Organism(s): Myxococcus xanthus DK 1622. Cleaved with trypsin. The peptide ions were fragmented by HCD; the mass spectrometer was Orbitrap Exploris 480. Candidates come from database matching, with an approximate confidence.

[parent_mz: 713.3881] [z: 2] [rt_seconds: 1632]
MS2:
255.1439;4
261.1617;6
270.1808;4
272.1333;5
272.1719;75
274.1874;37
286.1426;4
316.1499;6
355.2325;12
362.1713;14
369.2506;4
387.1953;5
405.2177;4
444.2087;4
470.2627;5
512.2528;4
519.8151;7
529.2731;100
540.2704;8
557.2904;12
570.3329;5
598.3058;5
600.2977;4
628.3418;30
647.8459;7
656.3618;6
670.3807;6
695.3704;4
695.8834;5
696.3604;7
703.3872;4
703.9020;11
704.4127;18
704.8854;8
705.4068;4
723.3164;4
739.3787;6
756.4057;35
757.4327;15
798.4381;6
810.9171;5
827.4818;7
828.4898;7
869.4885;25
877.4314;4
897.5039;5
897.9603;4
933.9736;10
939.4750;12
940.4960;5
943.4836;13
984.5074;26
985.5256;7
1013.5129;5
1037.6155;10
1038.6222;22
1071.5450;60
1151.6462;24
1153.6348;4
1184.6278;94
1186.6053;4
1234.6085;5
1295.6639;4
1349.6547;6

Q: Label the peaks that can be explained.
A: 529.2731 is y5; 628.3418 is y6 +V; 756.4057 is y7 +Q; 869.4885 is y8 +L; 984.5074 is y9 +D; 1071.5450 is y10 +S; 1184.6278 is y11 +L; 355.2325 is b3 +LQL; 557.2904 is b5 +SD; 670.3807 is b6 +L; 798.4381 is b7 +Q; 897.5039 is b8 +V; 512.2528 is y5-NH3; 739.3787 is y7-NH3; 1295.6639 is y12-NH3; 647.8459 is y12-H2O²⁺; 540.2704 is b5-NH3; 1234.6085 is b12-NH3; 704.8854 is precursor-NH3²⁺; 316.1499 is int. LSD; 444.2087 is int. QLSD

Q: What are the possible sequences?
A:
1. LQLSDLQVPGAER	high

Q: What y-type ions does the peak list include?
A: y5, y6, y7, y8, y9, y10 and y11.